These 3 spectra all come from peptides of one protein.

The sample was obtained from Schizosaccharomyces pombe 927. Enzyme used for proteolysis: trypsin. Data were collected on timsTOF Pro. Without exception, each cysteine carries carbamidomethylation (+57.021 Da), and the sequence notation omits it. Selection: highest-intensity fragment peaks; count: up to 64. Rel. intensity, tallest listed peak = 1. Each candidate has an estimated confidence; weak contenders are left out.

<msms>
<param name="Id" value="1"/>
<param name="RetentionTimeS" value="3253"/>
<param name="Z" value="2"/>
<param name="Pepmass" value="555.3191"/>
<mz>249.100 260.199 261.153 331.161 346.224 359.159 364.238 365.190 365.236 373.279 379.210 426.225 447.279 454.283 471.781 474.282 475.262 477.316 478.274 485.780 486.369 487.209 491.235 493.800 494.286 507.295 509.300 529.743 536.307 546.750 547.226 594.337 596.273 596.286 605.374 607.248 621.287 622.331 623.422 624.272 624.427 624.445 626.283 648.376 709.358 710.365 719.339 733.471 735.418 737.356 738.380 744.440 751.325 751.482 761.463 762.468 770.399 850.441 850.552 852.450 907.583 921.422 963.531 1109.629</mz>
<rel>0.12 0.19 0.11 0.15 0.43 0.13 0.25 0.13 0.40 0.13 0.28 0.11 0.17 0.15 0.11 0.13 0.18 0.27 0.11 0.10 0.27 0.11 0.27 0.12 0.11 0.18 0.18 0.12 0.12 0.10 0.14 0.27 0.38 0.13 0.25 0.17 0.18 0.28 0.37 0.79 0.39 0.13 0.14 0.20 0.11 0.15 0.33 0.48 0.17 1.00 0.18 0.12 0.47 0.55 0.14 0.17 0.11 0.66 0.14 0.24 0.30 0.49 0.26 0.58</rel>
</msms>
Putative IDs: {"DSGVQHLILK": "99%"}
Peak identities: y2 = 260.20; a4 = 331.16; b4 = 359.16; y3 = 373.28; int. QHL = 379.21; y8++ = 454.28; int. HLIL = 477.32; int. VQHL = 478.27; y4 = 486.37; b5 = 487.21; b6-NH3 = 607.25; y5 = 623.42; b6 = 624.27; a7 = 709.36; b7-H2O = 719.34; b7 = 737.36; y6 = 751.48; b8 = 850.44; y7 = 850.55; y8 = 907.58; b9 = 963.53; prec = 1109.63

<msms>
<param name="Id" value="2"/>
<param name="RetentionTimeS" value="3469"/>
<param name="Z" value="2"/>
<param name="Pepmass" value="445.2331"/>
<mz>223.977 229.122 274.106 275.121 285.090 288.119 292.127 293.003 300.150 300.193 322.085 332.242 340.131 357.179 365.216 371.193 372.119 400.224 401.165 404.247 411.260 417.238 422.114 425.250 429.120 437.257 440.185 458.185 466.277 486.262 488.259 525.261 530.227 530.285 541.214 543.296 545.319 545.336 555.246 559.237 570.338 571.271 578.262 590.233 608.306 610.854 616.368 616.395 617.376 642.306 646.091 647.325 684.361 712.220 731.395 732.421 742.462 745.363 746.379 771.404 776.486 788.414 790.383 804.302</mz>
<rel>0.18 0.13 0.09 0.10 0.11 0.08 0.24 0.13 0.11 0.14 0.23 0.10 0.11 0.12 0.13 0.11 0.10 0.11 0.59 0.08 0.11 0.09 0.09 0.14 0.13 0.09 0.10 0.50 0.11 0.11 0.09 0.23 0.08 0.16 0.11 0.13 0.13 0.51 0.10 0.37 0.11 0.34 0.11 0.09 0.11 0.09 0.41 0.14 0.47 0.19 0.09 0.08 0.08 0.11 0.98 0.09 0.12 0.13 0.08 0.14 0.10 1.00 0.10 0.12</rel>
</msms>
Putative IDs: {"TGDVGEIAK": "95%"}
Peak identities: b3 = 274.11; int. GEIA = 371.19; int. DVGE = 401.17; b6 = 559.24; y6 = 616.37; y7 = 731.40; y8 = 788.41

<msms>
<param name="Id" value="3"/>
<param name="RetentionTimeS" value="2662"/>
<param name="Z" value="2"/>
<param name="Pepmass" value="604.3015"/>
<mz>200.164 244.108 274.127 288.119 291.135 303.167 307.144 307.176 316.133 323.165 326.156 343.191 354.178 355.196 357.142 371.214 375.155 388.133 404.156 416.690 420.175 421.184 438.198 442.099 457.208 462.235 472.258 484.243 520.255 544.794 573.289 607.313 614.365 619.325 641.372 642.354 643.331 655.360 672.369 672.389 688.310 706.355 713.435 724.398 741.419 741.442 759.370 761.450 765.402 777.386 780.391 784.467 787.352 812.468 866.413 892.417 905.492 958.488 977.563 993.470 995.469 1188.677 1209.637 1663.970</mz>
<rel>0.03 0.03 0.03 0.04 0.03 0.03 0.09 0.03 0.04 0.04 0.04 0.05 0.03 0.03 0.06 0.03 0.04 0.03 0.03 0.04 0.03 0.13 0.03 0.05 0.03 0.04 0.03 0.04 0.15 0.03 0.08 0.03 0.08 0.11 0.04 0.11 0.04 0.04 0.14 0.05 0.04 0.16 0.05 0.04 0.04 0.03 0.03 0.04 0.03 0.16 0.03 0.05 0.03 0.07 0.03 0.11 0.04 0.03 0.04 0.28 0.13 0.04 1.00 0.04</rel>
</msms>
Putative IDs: {"TLTDASVVNCK": "99%"}
Peak identities: int. TDA = 288.12; y2 = 307.14; y3-NH3 = 404.16; y3 = 421.18; y8-NH3++ = 438.20; b5-H2O = 484.24; y4 = 520.26; y5 = 619.33; y6 = 706.36; y7-H2O = 759.37; y7 = 777.39; y8 = 892.42; y9 = 993.47

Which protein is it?
Long-chain-fatty-acid--CoA ligase 2 (lcf2, Q9P7D7).

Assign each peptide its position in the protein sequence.
TLTDASVVNCK (323-333), TGDVGEIAK (523-531), DSGVQHLILK (619-628).

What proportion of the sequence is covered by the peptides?
4% of the protein: 30 of 689 residues.